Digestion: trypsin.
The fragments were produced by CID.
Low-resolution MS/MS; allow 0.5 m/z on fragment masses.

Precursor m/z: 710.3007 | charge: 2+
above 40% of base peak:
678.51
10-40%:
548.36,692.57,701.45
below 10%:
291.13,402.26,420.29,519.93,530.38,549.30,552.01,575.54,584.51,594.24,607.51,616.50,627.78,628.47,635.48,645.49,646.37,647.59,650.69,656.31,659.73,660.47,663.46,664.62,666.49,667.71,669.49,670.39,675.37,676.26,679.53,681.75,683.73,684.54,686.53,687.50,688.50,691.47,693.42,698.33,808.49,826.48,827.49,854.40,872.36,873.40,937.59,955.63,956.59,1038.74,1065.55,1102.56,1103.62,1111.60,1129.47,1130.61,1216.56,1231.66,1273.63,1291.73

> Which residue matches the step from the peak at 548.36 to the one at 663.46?
With a residue mass of 115.03, aspartate (D) matches the gap of 115.10.

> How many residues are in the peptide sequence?
Residue count: 12.

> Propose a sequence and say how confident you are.
TSEM(ox)EYDKESGK (99%)

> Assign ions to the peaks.
291.13 [y3]; 420.29 [y4]; 548.36 [y5]; 549.30 [y5 iso1]; 552.01 [y9^2+]; 616.50 [y10^2+]; 663.46 [y6]; 664.62 [y6 iso1]; 701.45 [parent-H2O^2+]; 826.48 [y7]; 827.49 [y7 iso1]; 872.36 [b7]; 873.40 [b7 iso1]; 955.63 [y8]; 956.59 [y8 iso1]; 1102.56 [y9]; 1103.62 [y9 iso1]; 1129.47 [b9]; 1130.61 [b9 iso1]

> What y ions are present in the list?
y3, y4, y5, y6, y7, y8, y9 and y10.

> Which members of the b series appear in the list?
b7 and b9.